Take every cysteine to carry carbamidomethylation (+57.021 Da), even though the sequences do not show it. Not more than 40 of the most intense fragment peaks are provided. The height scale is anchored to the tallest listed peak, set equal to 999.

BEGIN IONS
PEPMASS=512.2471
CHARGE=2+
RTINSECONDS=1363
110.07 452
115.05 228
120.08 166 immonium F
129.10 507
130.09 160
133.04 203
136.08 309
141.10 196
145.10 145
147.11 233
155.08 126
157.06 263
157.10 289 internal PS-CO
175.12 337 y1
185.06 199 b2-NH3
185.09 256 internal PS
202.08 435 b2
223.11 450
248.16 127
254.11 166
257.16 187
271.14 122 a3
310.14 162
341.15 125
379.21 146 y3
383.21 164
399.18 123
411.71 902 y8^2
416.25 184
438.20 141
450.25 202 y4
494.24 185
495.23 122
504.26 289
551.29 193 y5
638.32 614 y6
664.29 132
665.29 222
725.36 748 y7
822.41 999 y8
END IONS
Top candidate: SNPSSTAFGR 99%
PTMs: none; Chemical formula: C42H66N14O16; Theoretical neutral mass: 1022.4781 Da; Error: +1.5 ppm; Share of listed intensity explained: 50%; Bonds covered: 7 of 9; From protein: Pre-mRNA-splicing factor ATP-dependent RNA helicase PRP16 (A0A0F7SL14); Location: 43-52; Neutral mass: 1022.480 Da

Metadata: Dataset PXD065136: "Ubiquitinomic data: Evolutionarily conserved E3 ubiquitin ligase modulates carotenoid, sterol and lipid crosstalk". Species: Phaffia rhodozyma. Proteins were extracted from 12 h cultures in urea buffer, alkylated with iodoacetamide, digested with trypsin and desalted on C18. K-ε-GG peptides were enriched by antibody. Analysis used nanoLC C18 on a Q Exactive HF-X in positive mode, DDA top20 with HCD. The enzyme used for digestion was trypsin. Fragmentation: HCD; instrument: Q Exactive HF-X.